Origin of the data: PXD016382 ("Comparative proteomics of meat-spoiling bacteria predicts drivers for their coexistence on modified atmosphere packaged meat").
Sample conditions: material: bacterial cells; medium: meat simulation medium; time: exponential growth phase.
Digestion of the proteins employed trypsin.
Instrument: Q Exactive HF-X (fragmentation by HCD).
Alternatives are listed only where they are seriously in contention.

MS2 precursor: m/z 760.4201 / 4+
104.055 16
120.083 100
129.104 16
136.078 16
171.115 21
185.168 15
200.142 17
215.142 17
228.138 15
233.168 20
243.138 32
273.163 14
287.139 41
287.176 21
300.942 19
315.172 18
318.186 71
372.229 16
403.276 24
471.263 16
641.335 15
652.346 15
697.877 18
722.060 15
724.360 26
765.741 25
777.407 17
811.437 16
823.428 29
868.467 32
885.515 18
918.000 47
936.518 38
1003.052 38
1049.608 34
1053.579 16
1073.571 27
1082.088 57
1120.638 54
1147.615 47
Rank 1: IGFIGTGVMGTGIVNNLLHAGHQVTVYNR
Match confidence: high
Molecular formula: C135H216N40O38S
Error: +19.5 ppm
Cleavages seen: 12 of 28
Order not shown by the fragments: I1-G2, I4-V8, G12-I13, N16-L17, H19-V24, T25-R29
Ions assigned: 104.055 = imm(M), 120.083 = imm(F), 136.078 = imm(Y), 171.115 = b2, 200.142 = internal NL-CO, 228.138 = internal NL, 315.172 = internal GTGV, 318.186 = b3, 641.335 = y11++, 652.346 = y5, 697.877 = y12++, 811.437 = y14++, 868.467 = y15++, 918.000 = y16++, 1003.052 = y18++, 1053.579 = y19++, 1073.571 = y20-NH3++, 1082.088 = y20++, 1147.615 = y21++